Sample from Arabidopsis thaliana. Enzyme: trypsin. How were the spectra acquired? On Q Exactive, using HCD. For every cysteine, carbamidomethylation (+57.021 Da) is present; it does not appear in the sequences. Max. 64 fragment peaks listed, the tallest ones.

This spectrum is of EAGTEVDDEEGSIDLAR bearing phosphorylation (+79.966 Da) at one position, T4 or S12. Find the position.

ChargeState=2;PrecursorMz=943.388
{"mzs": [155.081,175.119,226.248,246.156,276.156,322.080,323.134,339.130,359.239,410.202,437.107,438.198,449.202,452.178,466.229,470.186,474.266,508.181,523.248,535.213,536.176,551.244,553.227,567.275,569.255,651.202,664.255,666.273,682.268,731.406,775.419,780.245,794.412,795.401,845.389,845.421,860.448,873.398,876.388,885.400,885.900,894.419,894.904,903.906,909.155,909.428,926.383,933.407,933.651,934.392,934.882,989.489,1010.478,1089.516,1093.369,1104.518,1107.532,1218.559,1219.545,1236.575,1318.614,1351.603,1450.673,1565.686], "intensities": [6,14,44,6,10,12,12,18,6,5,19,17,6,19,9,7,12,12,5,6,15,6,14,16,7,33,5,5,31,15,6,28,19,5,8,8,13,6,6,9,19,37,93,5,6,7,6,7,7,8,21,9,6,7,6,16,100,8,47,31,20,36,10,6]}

The evidence from y10 at 1104.518, y11 at 1219.545 and y12 at 1318.614 fits T4 and not S12. The site is T4, that is, EAGT(+79.97)EVDDEEGSIDLAR.

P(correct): 99%
Matched peaks: {"y1": 175.12, "y2": 246.16, "y3": 359.24, "b5-98": 470.19, "y4": 474.27, "b6-98": 569.26, "y7": 731.41, "y8": 860.45, "p-18^2+": 934.39, "p-17^2+": 934.88, "y9": 989.49, "y10": 1104.52, "y11": 1219.55, "y12": 1318.61}